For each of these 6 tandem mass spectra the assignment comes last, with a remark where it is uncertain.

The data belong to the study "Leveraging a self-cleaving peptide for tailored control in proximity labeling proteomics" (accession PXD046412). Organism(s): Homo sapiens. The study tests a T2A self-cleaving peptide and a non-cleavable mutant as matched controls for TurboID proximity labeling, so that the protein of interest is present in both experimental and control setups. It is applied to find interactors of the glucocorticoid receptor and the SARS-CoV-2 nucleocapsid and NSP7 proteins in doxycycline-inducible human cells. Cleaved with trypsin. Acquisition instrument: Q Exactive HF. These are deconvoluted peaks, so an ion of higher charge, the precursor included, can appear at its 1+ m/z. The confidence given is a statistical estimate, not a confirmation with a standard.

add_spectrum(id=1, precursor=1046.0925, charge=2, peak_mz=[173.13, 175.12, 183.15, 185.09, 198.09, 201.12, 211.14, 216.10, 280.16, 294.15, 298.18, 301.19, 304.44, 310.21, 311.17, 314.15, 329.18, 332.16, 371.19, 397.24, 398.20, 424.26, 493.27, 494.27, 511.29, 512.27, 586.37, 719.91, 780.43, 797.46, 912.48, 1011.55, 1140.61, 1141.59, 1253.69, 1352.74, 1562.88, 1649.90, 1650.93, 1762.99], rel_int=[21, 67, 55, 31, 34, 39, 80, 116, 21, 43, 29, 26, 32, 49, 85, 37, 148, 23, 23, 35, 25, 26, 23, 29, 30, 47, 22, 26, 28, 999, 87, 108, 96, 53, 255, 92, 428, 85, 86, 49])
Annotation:
y1 +R: 175.12
y13: 1562.88
y14 +S: 1649.90
y15 +L: 1762.99
b2 +SL: 201.12
b3 +Q: 329.18
b3-H2O: 311.17
b4-H2O: 424.26
b5-H2O: 511.29
b5-NH3: 512.27
a2: 173.13
a3: 301.19
Candidate: SLQLSAWMEILILGVVYR, 25%; alternatively LPTPTLGTARAPMPTPTLVR via the M+1 peak, 10%

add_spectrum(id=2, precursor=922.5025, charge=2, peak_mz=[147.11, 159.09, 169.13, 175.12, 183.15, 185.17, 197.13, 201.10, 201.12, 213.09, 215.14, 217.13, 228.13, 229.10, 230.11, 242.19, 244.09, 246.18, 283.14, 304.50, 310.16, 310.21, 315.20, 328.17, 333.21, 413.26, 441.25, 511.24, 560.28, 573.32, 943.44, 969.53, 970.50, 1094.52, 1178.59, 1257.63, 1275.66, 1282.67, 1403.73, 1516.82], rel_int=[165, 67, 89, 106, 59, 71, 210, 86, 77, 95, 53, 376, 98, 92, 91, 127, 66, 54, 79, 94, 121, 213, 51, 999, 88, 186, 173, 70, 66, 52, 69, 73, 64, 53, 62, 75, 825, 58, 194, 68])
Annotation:
y1 +K: 147.11
y2 +V: 246.18
y3 +S: 333.21
y10: 1178.59
y11 +P: 1275.66
y12 +K: 1403.73
y13 +I: 1516.82
b2 +MP: 229.10
b3 +V: 328.17
b4 +I: 441.25
y3-H2O: 315.20
y11-H2O: 1257.63
b3-H2O: 310.16
a2: 201.10
a4: 413.26
internal PV-CO: 169.13
internal PV: 197.13
internal LS: 201.12
internal PD: 213.09
internal IK: 242.19
internal PVI: 310.21
internal PDIAN: 511.24
immonium W: 159.09
Candidate: MPVIKPDIANW(+3.99)ELSVK, 60%

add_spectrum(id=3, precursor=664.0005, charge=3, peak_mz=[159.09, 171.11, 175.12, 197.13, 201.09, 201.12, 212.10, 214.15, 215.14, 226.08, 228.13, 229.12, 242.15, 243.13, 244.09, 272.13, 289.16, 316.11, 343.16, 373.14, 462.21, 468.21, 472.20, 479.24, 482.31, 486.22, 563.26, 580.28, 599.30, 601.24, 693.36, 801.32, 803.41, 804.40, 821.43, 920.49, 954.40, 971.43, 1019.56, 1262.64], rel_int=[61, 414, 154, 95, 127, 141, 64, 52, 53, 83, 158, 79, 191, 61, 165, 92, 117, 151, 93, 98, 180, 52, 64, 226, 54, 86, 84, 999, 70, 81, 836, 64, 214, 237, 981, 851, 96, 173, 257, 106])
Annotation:
y1 +R: 175.12
y2 +N: 289.16
y3 +W(+3.99): 479.24
y4 +T: 580.28
y5 +I: 693.36
y6 +Q: 821.43
y7 +V: 920.49
y8 +V: 1019.56
y10 +NE: 1262.64
b2 +GL: 171.11
b3 +A: 242.15
b5 +ED: 486.22
b6 +I: 599.30
b9 +ENE: 971.43
y2-NH3: 272.13
y3-NH3: 462.21
y4-NH3: 563.26
y6-H2O: 803.41
y6-NH3: 804.40
b5-H2O: 468.21
b9-NH3: 954.40
a3: 214.15
internal IT-H2O: 197.13
internal AE: 201.09
internal DI-CO: 201.12
internal IT: 215.14
internal EN-H2O: 226.08
internal VQ: 228.13
internal DI: 229.12
internal IE: 243.13
internal EN: 244.09
internal AED: 316.11
internal NEV: 343.16
internal ENE: 373.14
internal DIEN: 472.20
immonium W: 159.09
Candidate: GLAEDIENEVVQITW(+3.99)NR, 90%
Modifications: oxidation to kynurenine on W15; Intensity explained: 97%; Taxon: Homo sapiens; Order not shown by the fragments: G1-L2, E4-D5, N8-E9

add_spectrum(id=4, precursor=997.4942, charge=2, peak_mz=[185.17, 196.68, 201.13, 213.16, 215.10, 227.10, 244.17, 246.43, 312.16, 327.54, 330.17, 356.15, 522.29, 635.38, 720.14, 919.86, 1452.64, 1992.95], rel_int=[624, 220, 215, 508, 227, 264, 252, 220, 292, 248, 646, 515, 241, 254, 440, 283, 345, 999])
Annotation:
y4: 522.29
y5 +L: 635.38
y11: 1452.64
b3 +LTD: 330.17
b3-H2O: 312.16
Candidate: LTDLVDDNYFYLFDLK, 90%
Modifications: none; Intensity explained: 26%; Taxon: Homo sapiens; Order not shown by the fragments: L1-D3, L4-V5, D6-Y11, F13-K16

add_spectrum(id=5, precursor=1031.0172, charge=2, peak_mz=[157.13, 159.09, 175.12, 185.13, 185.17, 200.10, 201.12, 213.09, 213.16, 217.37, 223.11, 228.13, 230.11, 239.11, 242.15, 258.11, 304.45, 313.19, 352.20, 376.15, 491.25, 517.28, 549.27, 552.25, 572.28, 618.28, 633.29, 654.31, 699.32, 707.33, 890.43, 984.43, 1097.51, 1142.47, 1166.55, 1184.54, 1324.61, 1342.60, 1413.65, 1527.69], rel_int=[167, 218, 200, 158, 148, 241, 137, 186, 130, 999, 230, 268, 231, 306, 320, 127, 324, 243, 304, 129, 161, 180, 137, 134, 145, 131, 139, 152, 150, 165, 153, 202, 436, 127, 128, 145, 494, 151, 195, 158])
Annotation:
y2 +GF: 223.11
b2 +TH: 239.11
b3 +I: 352.20
b6 +SSQ: 654.31
b9 +NSE: 984.43
b10 +L: 1097.51
b10^2+: 549.27
b11 +S: 1184.54
b13 +SA: 1342.60
b14 +A: 1413.65
b14^2+: 707.33
b11-H2O: 1166.55
b13-H2O: 1324.61
internal SAA: 230.11
internal ALG: 242.15
internal ALQ: 313.19
Candidate: THISSQNSELSSAALQALGF, 90%
Modifications: none; Intensity explained: 44%; Taxon: Homo sapiens; Order not shown by the fragments: T1-H2, S4-Q6, N7-E9, S12-A13, L15-L18, G19-F20

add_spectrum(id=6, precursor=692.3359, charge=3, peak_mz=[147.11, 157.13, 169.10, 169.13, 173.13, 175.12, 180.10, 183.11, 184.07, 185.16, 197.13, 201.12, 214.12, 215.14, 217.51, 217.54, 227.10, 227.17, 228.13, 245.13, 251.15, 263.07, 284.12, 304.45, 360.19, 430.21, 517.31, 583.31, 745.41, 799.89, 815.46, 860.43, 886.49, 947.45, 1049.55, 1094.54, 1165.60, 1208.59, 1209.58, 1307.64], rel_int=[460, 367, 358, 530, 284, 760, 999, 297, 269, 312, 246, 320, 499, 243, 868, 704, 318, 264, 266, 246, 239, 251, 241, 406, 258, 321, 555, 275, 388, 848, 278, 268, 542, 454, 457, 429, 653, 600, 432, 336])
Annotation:
y1 +R: 175.12
y5: 517.31
y7 +EV: 745.41
y8 +D: 860.43
y10 +FS: 1094.54
y11 +N: 1208.59
y12 +V: 1307.64
y15^2+ +PGH: 799.89
b2-CH4SO: 197.13
Candidate: IM(+15.99)DTPGHVNFSDEVTAGLR, 85%
Modifications: oxidation on M2; Intensity explained: 26%; Taxon: Homo sapiens; Order not shown by the fragments: I1-T4, P5-H7, F10-S11, E13-V14, T15-L18